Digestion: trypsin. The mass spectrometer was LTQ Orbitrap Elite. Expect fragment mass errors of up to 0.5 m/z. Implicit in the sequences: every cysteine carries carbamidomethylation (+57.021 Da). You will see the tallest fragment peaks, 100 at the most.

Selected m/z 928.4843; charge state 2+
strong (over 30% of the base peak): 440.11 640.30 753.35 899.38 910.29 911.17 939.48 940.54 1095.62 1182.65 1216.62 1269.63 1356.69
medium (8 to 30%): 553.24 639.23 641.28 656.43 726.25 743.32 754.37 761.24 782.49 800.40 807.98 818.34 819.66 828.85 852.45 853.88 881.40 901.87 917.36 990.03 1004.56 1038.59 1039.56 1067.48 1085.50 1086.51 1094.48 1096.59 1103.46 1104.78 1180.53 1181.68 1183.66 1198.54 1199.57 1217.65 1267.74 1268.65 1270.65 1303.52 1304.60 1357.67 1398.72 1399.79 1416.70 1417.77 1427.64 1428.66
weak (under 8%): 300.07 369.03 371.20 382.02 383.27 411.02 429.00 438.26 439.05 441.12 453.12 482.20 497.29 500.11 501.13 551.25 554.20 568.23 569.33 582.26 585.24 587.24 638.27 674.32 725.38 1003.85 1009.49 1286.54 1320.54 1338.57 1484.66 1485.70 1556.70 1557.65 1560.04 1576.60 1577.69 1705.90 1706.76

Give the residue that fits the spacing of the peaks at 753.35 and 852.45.
Observed difference: 99.10. Matching residue: valine (V). Residue mass: 99.07.

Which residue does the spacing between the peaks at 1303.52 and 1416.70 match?
Spacing 113.18 -> leucine or isoleucine (L/I), residue mass 113.08.

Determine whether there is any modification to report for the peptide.
Yes. What should be reported: a SILAC label on K18.

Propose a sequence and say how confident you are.
SLVEASSSGVSVLSLCEK(+4.03)
ID confidence: very strong

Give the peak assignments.
- 300.07: b3
- 440.11: y3
- 441.12: y3 iso1
- 482.20: b5-H2O
- 500.11: b5
- 553.24: y4
- 554.20: y4 iso1
- 587.24: b6
- 640.30: y5
- 641.28: y5 iso1
- 656.43: b7-H2O
- 674.32: b7
- 743.32: b8-H2O
- 753.35: y6
- 754.37: y6 iso1
- 761.24: b8
- 800.40: b9-H2O
- 818.34: b9
- 852.45: y7
- 899.38: b10-H2O
- 917.36: b10
- 939.48: y8
- 940.54: y8 iso1
- 1004.56: b11
- 1038.59: y9
- 1039.56: y9 iso1
- 1085.50: b12-H2O
- 1086.51: b12-H2O iso1
- 1095.62: y10
- 1096.59: y10 iso1
- 1103.46: b12
- 1182.65: y11
- 1183.66: y11 iso1
- 1198.54: b13-H2O
- 1199.57: b13-H2O iso1
- 1216.62: b13
- 1217.65: b13 iso1
- 1269.63: y12
- 1270.65: y12 iso1
- 1303.52: b14
- 1304.60: b14 iso1
- 1338.57: y13-H2O
- 1356.69: y13
- 1357.67: y13 iso1
- 1398.72: b15-H2O
- 1399.79: b15-H2O iso1
- 1416.70: b15
- 1417.77: b15 iso1
- 1427.64: y14
- 1428.66: y14 iso1
- 1556.70: y15
- 1557.65: y15 iso1
- 1705.90: b17
- 1706.76: b17 iso1

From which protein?
Proliferation-associated protein 2G4 (PA2G4, Q9UQ80), residues 34 to 51.

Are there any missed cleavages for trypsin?
Missed cleavages: none.

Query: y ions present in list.
y3, y4, y5, y6, y7, y8, y9, y10, y11, y12, y13, y14 and y15.

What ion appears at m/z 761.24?
Ion: b8. m/z: 761.24. Corresponds to the first 8 residues (SLVEASSS), charge 1+.